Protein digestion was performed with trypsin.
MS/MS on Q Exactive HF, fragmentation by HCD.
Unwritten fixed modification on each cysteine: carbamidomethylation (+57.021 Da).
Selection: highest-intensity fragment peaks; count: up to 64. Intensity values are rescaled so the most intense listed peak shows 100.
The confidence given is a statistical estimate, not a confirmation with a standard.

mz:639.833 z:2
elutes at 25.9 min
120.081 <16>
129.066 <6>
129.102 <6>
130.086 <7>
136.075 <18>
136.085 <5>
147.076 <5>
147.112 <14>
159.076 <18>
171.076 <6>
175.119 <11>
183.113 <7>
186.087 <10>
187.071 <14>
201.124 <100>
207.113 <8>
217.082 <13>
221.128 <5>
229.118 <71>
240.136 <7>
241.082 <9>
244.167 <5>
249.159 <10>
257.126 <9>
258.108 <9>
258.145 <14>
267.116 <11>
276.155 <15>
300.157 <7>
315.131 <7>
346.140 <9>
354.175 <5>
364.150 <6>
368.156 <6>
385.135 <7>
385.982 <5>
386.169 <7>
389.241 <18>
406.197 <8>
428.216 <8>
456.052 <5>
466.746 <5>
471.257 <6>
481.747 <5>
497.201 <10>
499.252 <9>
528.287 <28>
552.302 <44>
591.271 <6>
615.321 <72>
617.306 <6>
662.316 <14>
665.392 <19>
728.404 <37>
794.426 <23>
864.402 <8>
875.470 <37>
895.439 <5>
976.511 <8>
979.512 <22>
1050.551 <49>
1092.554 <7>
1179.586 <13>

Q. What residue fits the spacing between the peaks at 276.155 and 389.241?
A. The separation is 113.086, consistent with leucine or isoleucine (L/I) at residue mass 113.084.

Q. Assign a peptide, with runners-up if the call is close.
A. VEAGQEIYIEK
Confidence: firm, 99%

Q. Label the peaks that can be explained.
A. 201.124 -> a2, 229.118 -> b2, 1050.551 -> y9, 552.302 -> y4, 794.426 -> y6, 979.512 -> y8, 665.392 -> y5, 389.241 -> y3, 136.075 -> Y immonium, 276.155 -> y2, 147.112 -> y1, 258.145 -> y2-H2O, 1179.586 -> y10, 186.087 -> internal-GQ, 257.126 -> internal-AGQ, 258.108 -> internal-QE, 428.216 -> internal-GQEI, 406.197 -> internal-EIY, 386.169 -> internal-EAGQ, 315.131 -> internal-GQE, 130.086 -> y1-NH3, 300.157 -> b3, 129.102 -> y1-H2O, 129.066 -> internal-AG, 481.747 -> y8-NH3^2

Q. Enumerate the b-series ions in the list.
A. b2 and b3.